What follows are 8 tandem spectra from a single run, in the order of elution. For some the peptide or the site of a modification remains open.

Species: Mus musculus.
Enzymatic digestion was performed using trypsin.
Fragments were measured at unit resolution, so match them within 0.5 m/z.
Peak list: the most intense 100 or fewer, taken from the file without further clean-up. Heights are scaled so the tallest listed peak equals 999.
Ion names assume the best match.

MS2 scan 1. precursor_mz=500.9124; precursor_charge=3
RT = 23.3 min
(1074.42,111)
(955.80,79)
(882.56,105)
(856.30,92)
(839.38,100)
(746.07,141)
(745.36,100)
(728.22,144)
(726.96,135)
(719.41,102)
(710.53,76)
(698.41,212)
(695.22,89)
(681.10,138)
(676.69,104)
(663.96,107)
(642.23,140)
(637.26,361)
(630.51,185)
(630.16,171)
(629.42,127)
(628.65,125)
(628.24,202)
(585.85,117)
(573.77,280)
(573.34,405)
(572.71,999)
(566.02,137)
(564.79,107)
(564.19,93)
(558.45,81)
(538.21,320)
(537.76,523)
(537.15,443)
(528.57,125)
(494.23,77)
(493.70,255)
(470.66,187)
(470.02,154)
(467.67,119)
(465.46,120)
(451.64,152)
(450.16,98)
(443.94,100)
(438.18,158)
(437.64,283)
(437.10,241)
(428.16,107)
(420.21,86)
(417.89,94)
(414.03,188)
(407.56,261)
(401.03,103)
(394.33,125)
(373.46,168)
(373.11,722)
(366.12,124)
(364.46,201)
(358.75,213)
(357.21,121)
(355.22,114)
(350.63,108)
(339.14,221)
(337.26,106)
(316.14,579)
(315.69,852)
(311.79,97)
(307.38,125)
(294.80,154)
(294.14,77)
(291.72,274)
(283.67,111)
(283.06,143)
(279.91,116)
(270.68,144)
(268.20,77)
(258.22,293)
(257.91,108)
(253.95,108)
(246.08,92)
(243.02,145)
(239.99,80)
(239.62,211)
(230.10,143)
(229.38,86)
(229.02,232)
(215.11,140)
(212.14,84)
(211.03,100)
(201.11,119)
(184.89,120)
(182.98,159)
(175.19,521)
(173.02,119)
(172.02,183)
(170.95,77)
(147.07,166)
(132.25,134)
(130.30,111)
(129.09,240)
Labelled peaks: nothing assigned
Sequence: none found

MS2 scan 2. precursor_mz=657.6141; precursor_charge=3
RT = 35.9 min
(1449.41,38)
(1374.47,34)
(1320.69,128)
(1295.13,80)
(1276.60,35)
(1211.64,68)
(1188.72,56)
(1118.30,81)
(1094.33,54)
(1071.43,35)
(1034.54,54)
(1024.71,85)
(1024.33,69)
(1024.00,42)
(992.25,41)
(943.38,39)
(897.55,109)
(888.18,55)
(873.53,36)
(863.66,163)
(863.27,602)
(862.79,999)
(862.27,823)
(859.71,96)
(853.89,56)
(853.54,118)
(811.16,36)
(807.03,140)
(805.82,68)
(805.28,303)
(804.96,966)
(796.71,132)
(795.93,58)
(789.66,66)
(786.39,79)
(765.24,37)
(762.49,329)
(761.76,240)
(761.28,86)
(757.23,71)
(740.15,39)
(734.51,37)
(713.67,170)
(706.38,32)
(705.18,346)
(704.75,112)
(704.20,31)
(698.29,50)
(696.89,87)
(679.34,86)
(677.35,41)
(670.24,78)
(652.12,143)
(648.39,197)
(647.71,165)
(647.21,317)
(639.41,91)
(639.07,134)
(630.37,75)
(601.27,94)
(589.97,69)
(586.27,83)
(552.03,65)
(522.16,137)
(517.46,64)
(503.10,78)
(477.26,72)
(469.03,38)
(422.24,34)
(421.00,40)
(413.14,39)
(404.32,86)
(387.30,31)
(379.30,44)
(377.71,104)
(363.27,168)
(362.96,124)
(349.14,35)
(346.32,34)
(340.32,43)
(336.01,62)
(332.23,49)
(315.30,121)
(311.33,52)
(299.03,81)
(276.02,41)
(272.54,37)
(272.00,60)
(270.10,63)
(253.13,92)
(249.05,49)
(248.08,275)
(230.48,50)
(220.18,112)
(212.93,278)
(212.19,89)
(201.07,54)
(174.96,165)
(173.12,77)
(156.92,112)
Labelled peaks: nothing assigned
Sequence: no reliable match

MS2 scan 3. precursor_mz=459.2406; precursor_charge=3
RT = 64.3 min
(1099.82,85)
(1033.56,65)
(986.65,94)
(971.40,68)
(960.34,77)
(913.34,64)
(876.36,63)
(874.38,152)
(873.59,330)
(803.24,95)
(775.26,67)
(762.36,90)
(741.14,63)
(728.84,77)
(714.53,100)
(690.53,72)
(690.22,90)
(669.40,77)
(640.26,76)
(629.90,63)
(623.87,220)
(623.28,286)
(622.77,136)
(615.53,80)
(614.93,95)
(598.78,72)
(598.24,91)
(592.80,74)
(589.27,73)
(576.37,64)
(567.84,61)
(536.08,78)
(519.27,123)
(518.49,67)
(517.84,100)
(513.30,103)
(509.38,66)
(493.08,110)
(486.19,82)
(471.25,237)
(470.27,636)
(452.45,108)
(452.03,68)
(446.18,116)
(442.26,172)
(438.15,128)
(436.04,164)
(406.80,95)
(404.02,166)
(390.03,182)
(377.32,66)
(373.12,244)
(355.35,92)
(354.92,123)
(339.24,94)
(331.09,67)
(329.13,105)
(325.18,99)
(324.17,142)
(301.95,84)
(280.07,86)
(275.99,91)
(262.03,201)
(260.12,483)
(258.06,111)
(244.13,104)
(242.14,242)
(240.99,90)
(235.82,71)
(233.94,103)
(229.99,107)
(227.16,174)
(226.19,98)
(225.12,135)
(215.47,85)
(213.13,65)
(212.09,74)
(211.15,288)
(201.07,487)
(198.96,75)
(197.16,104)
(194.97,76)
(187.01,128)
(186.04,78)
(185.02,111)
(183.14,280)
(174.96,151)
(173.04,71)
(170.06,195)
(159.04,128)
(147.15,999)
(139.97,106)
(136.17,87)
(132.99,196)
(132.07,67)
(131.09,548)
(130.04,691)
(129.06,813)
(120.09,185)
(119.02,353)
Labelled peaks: nothing assigned
Sequence: unidentified

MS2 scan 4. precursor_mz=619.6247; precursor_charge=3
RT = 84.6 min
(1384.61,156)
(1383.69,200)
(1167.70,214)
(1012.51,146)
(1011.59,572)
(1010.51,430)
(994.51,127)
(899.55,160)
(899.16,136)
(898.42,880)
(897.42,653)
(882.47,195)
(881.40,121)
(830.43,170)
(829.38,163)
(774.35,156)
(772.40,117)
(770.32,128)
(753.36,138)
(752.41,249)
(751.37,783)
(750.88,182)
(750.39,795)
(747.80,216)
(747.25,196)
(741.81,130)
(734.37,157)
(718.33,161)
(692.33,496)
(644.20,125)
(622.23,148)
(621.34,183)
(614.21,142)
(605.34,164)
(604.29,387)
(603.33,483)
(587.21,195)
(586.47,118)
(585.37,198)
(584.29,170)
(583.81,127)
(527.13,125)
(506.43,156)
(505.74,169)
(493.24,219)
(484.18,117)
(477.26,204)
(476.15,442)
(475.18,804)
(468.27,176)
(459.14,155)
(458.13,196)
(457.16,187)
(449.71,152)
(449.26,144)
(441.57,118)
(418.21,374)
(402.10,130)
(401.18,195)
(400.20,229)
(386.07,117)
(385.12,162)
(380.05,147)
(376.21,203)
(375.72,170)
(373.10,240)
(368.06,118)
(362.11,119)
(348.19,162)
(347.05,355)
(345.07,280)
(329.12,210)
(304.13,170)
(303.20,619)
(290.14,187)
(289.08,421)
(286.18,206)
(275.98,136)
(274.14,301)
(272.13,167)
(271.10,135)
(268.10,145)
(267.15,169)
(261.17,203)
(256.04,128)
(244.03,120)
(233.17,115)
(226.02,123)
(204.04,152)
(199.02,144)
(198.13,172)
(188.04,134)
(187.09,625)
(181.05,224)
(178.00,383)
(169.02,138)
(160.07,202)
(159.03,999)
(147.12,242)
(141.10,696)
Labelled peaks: nothing assigned
Sequence: none found

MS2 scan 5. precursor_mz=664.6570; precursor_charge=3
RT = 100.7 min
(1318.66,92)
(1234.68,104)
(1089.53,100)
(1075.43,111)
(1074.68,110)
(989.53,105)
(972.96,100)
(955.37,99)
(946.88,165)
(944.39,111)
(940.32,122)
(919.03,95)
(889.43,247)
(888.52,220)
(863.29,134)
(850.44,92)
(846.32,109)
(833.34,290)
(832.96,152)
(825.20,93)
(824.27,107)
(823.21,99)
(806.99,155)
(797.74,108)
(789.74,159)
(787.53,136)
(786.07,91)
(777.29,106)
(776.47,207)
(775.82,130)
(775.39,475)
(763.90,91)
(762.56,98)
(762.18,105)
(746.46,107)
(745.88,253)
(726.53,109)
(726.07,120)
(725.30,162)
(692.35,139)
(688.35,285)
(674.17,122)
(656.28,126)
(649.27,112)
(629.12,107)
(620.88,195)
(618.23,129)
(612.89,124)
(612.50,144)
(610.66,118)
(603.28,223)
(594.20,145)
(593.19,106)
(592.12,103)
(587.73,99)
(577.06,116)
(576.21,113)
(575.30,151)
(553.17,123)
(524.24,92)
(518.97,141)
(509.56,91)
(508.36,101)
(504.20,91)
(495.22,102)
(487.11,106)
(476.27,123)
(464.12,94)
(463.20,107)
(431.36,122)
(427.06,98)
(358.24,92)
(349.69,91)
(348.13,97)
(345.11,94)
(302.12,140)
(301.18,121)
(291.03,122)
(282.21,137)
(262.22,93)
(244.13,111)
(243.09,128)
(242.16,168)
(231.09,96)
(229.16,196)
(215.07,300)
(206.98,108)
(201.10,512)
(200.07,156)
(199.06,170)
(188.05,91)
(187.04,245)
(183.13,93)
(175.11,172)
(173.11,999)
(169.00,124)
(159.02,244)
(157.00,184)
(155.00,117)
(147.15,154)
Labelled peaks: nothing assigned
Sequence: unknown

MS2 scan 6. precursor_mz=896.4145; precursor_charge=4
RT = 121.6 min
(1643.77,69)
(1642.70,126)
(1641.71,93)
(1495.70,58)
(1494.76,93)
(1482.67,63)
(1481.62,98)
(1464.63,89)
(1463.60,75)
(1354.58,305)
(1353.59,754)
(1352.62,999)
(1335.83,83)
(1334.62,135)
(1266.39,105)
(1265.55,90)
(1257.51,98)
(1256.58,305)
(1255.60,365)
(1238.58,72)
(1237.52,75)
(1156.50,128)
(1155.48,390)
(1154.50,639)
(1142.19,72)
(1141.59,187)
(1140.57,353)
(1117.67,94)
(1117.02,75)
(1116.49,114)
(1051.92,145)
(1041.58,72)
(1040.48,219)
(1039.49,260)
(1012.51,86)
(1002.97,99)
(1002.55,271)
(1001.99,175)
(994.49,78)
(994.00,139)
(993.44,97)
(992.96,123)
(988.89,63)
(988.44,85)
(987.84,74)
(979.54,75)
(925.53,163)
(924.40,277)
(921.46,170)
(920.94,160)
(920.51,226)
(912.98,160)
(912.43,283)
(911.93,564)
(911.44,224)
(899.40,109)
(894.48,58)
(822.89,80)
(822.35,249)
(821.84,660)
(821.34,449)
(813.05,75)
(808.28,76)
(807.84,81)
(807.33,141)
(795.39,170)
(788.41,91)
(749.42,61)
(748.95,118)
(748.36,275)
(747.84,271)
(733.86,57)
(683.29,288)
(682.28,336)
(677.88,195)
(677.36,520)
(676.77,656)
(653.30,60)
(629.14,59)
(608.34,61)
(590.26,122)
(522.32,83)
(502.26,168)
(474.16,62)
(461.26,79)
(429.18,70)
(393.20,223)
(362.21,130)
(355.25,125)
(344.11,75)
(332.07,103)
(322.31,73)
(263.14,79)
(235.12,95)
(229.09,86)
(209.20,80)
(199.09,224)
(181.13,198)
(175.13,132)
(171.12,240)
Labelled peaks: nothing assigned
Sequence: none found

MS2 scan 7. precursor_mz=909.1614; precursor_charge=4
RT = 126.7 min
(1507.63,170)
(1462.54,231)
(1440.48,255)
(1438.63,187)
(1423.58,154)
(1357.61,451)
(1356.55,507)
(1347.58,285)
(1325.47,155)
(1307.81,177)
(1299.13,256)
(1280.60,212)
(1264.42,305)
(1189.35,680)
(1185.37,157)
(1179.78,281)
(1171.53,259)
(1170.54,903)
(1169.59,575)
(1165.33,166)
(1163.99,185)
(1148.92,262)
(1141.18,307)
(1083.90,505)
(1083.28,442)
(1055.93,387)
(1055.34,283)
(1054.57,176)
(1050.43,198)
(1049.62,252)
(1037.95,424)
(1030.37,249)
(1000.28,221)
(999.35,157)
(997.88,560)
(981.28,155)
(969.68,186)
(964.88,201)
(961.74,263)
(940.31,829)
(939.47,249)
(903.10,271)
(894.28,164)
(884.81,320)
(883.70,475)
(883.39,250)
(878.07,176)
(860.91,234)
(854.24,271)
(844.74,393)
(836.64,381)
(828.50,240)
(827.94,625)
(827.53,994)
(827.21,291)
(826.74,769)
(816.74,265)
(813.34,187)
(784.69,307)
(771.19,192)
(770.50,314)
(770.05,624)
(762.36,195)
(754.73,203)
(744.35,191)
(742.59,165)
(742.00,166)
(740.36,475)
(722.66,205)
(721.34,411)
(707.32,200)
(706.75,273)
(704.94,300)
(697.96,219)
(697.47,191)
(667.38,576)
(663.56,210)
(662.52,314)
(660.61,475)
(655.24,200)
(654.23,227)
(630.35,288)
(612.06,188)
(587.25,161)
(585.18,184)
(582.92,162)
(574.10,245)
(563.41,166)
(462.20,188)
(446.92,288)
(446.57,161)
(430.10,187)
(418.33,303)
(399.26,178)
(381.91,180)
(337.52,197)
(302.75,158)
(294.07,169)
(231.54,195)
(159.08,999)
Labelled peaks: nothing assigned
Sequence: unidentified

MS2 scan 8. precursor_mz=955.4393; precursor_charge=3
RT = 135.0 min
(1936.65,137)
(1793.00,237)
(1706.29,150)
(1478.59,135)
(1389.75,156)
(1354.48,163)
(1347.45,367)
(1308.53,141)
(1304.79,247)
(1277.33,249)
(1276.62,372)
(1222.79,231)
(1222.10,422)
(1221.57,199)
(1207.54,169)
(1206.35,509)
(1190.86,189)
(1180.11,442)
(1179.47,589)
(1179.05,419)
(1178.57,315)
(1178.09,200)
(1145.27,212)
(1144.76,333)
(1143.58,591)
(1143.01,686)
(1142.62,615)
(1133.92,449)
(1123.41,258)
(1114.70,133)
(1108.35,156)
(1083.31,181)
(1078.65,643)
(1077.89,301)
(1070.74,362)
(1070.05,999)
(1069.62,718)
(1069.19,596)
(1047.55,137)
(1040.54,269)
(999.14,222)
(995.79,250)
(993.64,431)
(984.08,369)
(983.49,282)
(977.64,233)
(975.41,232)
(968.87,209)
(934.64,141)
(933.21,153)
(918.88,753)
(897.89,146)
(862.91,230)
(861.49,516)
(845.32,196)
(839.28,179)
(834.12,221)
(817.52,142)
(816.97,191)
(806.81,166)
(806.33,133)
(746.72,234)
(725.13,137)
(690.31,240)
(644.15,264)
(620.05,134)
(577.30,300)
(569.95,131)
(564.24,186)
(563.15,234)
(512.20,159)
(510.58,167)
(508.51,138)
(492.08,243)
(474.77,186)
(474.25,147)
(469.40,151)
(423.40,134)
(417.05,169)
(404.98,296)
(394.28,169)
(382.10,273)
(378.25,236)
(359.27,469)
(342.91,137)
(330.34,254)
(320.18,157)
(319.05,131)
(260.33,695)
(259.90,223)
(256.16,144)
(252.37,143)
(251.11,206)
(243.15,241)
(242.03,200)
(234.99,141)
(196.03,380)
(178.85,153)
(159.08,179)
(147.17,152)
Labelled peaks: nothing assigned
Sequence: no peptide assigned